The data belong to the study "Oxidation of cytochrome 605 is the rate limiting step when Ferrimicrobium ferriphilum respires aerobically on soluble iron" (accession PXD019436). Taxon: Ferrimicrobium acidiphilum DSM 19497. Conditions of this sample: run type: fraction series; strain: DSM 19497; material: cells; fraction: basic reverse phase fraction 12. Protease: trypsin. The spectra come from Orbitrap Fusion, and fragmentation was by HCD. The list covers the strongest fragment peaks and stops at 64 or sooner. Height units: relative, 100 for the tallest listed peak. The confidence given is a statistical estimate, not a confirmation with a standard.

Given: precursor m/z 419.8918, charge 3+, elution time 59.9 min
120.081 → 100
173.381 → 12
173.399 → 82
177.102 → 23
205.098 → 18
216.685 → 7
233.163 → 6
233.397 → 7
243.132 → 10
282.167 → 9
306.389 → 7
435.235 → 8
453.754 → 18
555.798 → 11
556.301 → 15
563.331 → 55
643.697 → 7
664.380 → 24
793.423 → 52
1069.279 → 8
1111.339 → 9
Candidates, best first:
1. FGFIETPYRK, 0.99
Modified residues: none; Calculated monoisotopic mass: 1256.6554 Da; Explained intensity: 66%; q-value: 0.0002
Peak identities:
| m/z | ion |
|---|---|
| 120.081 | F immonium |
| 563.331 | y4 |
| 793.423 | y6 |
| 664.380 | y5 |
| 177.102 | a2 |
| 205.098 | b2 |
| 453.754 | y7(2+) |
| 555.798 | y9(2+) |
| 243.132 | IE internal |
| 282.167 | y4(2+) |